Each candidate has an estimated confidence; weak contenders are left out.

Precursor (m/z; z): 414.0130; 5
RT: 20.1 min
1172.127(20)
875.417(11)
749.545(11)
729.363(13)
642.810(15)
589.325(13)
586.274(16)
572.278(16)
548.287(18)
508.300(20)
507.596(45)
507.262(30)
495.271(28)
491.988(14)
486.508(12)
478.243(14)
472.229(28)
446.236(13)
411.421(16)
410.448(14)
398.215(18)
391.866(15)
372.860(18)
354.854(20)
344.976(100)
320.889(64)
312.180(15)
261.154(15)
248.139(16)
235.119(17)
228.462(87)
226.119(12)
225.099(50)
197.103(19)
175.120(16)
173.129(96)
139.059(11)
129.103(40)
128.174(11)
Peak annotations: 261.154 = y2 +NK; 398.215 = y3 +H; 495.271 = y4 +P; 248.139 = y4 2+; 729.363 = y13 2+; 572.278 = b11 2+; 129.103 = y1-H2O; 478.243 = y4-NH3; 173.129 = a2
Proposed sequence: SLSHPSHSRPGPMVTPHNK
Match probability: 90%
Modified residues: none
Chemical formula: C88H140N30O26S
Calculated mass: 2065.0276 Da
Precursor error: +0.5 ppm
Explained intensity: 25%
Cleavages seen: 5 of 18
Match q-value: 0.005
Protein match: Protein SPT2 homolog (SPTY2D1, Q68D10)
Protein's organism: Homo sapiens
Precursor neutral mass: 2065.029 Da
Order not fixed by the main ion series: S1-S6, H7-G11, P12-T15, N18-K19

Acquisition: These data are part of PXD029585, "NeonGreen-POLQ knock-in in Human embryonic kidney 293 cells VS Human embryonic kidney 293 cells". Species: Homo sapiens. Sample details: strain: HEK-293T; material: nuclear extract; extract: mNeonGreen-Trap immunoprecipitation. Digestion: trypsin. Acquired on Orbitrap Exploris 480 with HCD.